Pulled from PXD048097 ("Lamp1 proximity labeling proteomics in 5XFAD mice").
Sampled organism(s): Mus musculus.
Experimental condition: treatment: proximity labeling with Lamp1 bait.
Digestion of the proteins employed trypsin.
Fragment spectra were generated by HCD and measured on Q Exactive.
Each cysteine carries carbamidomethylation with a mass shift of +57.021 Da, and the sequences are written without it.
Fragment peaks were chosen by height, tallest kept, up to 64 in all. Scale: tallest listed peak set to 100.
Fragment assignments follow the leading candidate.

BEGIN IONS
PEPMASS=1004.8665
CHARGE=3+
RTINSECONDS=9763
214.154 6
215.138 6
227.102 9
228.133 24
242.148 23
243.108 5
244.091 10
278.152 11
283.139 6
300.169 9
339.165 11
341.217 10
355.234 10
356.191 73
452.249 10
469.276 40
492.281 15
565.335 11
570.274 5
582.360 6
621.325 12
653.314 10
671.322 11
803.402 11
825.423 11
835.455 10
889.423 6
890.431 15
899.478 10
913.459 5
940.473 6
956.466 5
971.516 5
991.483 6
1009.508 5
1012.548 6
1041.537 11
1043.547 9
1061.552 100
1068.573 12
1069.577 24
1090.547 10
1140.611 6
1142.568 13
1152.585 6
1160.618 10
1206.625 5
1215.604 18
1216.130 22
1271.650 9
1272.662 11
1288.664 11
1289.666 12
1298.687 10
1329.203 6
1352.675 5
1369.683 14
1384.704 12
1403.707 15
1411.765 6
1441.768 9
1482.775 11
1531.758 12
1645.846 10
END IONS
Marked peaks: 214.154 internal LQ-CO | 215.138 internal TI | 227.102 internal PE | 228.133 b_2 | 242.148 internal LQ | 244.091 internal DQ | 278.152 y_2 | 339.165 b_3-NH3 | 355.234 internal LQL | 356.191 b_3 | 452.249 b_4-NH3 | 469.276 b_4 | 492.281 y_4 | 565.335 b_5-NH3 | 570.274 internal PETIE | 582.360 b_5 | 621.325 y_5 | 671.322 internal PETIET | 835.455 y_7 | 1009.508 y_17²⁺ | 1043.547 y_9-H2O | 1061.552 y_9 | 1160.618 y_10 | 1216.130 y_22²⁺ | 1271.650 y_11-NH3 | 1272.662 y_23²⁺ | 1288.664 y_11 | 1289.666 y_11 13C | 1329.203 y_24²⁺ | 1384.704 y_25-NH3²⁺ | 1403.707 y_12 | 1645.846 y_14
Rank 1: NLQLLGATAIEDKLQ[Deamidated]DQVPETIETLMK (prob. 65%)